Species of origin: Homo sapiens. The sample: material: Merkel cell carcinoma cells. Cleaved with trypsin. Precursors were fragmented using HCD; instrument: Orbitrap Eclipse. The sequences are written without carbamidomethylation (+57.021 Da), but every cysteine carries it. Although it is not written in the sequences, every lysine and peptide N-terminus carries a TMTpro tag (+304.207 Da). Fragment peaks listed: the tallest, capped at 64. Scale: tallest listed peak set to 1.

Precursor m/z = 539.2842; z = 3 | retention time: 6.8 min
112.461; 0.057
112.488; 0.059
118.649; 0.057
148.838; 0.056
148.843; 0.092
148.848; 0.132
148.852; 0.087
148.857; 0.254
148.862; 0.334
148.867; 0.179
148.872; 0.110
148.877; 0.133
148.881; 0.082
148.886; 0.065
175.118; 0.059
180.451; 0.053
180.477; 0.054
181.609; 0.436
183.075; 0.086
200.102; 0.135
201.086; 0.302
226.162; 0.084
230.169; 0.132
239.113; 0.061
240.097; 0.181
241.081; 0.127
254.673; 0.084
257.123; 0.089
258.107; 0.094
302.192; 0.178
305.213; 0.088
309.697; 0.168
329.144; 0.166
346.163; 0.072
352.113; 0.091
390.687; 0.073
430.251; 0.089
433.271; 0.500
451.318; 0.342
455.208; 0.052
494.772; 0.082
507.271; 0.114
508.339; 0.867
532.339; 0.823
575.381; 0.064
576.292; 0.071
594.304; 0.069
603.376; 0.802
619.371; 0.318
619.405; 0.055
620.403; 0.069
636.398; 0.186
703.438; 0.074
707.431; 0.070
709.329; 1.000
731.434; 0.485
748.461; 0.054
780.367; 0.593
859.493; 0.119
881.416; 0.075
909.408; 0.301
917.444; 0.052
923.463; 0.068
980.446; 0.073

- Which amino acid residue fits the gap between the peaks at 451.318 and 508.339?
  Observed 57.021, residue mass 57.021, matched to glycine (G).

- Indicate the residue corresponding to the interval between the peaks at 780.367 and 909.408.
  Delta = 129.041; match: glutamate (E) (residue mass 129.043).

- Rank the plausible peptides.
  SDSDAEAQGK (high)

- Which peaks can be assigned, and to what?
  226.162: y1++ | 254.673: y2++ | 257.123: int(AQG) | 305.213: whole tag | 329.144: int(EAQ) | 451.318: y1+ | 507.271: b2+ | 508.339: y2+ | 576.292: b3-H2O+ | 594.304: b3+ | 619.371: y3-NH3+ | 636.398: y3+ | 707.431: y4+ | 709.329: b4+ | 780.367: b5+ | 881.416: a6+ | 909.408: b6+ | 980.446: b7+

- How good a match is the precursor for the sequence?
  The theoretical value, m/z 539.2855, yields a relative error of -2.4 ppm.

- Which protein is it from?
  5'-AMP-activated protein kinase catalytic subunit alpha-1 (PRKAA1, Q13131), residues 506 to 515.

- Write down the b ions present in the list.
  b2, b3, b4, b5, b6 and b7.

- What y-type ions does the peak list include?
  y1, y2, y3 and y4.